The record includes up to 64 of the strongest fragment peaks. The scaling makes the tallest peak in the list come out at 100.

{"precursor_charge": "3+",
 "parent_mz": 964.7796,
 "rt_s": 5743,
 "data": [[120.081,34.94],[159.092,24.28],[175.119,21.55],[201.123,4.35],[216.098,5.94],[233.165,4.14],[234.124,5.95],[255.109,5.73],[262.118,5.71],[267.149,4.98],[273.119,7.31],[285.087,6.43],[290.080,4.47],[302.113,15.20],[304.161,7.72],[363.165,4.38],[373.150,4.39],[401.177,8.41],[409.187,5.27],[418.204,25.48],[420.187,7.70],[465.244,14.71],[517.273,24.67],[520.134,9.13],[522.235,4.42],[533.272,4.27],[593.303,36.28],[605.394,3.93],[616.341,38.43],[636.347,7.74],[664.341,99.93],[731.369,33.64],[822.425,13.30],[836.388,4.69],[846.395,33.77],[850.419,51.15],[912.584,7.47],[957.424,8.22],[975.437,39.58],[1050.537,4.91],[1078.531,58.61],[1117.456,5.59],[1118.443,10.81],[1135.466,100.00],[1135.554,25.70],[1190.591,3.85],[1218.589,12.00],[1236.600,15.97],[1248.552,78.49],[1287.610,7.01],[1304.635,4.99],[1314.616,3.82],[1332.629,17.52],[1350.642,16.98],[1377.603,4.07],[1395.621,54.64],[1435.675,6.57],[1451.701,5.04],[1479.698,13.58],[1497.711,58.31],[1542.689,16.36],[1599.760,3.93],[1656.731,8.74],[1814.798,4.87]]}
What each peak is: y1 +R at 175.119; y2 +E at 304.161; y3 +N at 418.204; y4 +V at 517.273; y5 +V at 616.341; y6 +D at 731.369; y7 +D at 846.395; y8 +E at 975.437; y9 +C(+57.02) at 1135.466; y10 +L at 1248.552; y11 +F at 1395.621; y12 +F at 1542.689; y13 +N at 1656.731; y15 +GT at 1814.798; b1 +(+304.21)-C(+57.02) at 465.244; b2 +Q at 593.303; b3 +A at 664.341; b4 +W at 850.419; b6 +DL at 1078.531; b7 +G at 1135.554; b8 +T at 1236.600; b9 +N at 1350.642; b10 +F at 1497.711; y3-NH3 at 401.177; y8-H2O at 957.424; y9-H2O at 1117.456; y9-NH3 at 1118.443; y11-H2O at 1377.603; b8-H2O at 1218.589; b9-H2O at 1332.629; b10-H2O at 1479.698; a3 at 636.347; a4 at 822.425; a6 at 1050.537; TN internal at 216.098; NF-CO internal at 234.124; GTN-H2O internal at 255.109; NF internal at 262.118; GTN internal at 273.119; C(+57.02)E internal at 290.080; WD internal at 302.113; TNF internal at 363.165; AWD internal at 373.150; NFF internal at 409.187; GTNF internal at 420.187; C(+57.02)EDD internal at 520.134; imm(F) at 120.081; imm(W) at 159.092
Shortlist:
1. (+304.21)-C(+57.02)QAWDLGTNFFLC(+57.02)EDDVVNER 99%
Modifications: a TMTpro tag on the N-terminus, carbamidomethylation on C1 and carbamidomethylation on C13; Chemical formula: C119[13C]7H187N31[15N]2O41S2; Calculated mass: 2891.3179 Da; Error: -0.3 ppm; Matched intensity: 93%; Cleavages seen: 19 of 20; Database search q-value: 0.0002; Species: Rattus norvegicus; Precursor neutral mass: 2891.317 Da

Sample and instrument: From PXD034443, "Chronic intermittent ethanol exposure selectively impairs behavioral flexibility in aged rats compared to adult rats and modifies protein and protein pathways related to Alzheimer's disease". Source species: Rattus norvegicus. Experimental condition: material: hippocampus; time: aged (70 weeks old at start); tmt mix: ethanol gavage and water gavage rats; fraction: 22. The digestion used trypsin. MS instrument: Q Exactive HF.